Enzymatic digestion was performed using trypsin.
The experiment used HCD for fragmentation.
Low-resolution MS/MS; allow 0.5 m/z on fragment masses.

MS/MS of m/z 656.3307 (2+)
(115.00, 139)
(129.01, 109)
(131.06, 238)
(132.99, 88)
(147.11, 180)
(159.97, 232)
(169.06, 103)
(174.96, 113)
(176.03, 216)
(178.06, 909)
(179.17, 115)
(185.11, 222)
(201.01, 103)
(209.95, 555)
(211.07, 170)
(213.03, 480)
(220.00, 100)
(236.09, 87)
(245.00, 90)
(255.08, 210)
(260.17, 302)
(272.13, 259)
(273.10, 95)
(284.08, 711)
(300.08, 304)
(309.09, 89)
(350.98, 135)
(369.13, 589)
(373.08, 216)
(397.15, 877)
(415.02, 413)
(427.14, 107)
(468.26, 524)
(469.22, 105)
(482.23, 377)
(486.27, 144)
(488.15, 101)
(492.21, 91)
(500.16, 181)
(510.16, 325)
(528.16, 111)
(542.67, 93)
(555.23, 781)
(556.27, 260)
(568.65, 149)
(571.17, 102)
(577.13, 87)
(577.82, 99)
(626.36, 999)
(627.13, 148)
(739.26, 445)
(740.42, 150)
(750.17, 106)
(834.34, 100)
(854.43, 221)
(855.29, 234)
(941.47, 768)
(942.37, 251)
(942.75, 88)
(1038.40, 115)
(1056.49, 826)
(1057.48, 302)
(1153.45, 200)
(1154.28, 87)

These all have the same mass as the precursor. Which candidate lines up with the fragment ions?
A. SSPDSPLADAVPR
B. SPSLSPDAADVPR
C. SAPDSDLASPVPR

The answer is SAPDSDLASPVPR, option C.

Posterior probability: 99%
Fragment matches:
| m/z | ion |
|---|---|
| 131.06 | a2 |
| 174.96 | y1 |
| 255.08 | y2-NH3 |
| 272.13 | y2 |
| 468.26 | y4 |
| 469.22 | y4 isotope |
| 555.23 | y5 |
| 556.27 | y5 isotope |
| 626.36 | y6 |
| 739.26 | y7 or b8-H2O |
| 854.43 | y8 |
| 941.47 | y9 |
| 942.37 | y9 isotope |
| 1056.49 | y10 |
| 1057.48 | y10 isotope |
| 1153.45 | y11 |
| 1154.28 | y11 isotope |